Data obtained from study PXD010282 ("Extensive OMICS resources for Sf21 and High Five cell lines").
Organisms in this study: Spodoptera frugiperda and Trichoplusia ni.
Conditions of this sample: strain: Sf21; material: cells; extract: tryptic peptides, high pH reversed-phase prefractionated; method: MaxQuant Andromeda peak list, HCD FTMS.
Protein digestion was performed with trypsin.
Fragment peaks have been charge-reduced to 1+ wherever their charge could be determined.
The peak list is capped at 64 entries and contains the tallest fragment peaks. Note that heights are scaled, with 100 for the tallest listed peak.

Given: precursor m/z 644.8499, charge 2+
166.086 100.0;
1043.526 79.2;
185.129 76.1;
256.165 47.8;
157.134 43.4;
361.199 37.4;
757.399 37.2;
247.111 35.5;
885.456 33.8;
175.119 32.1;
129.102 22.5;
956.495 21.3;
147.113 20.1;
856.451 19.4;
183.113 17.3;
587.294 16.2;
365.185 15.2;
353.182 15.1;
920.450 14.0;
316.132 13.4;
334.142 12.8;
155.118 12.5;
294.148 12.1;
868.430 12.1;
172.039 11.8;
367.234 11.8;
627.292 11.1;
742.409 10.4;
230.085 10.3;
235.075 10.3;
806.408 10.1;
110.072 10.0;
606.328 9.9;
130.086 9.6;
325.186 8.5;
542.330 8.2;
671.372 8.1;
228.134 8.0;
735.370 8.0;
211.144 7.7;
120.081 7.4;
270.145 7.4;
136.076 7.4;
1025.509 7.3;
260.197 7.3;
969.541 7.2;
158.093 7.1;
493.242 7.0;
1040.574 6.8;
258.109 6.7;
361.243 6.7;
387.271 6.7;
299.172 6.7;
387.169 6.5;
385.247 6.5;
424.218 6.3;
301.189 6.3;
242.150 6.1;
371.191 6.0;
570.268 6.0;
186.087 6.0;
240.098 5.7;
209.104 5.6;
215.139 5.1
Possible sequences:
  IAALNAELQAM(ox)K	0.99
Chemical formula: C55H97N15O18S
Calculated monoisotopic mass: 1287.6857 Da
Share of listed intensity explained: 37%
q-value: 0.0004
Stretches of unproven order: I1-A2
Explained peaks:
| m/z | ion |
|---|---|
| 129.10 | y1-H2O |
| 130.09 | y1-NH3 |
| 147.11 | y1 |
| 157.13 | a2 |
| 185.13 | b2 |
| 256.17 | b3 |
| 294.15 | y2 |
| 299.17 | int(ALN) |
| 301.19 | y3-CH4SO |
| 353.18 | int(ELQ-H2O) |
| 365.19 | y3 |
| 371.19 | int(ELQ) |
| 493.24 | y4 |
| 542.33 | y5-CH4SO |
| 606.33 | y5 |
| 671.37 | y6-CH4SO |
| 735.37 | y6 |
| 742.41 | y7-CH4SO |
| 806.41 | y7 |
| 856.45 | y8-CH4SO |
| 920.45 | y8 |
| 969.54 | y9-CH4SO |
| 1040.57 | y10-CH4SO |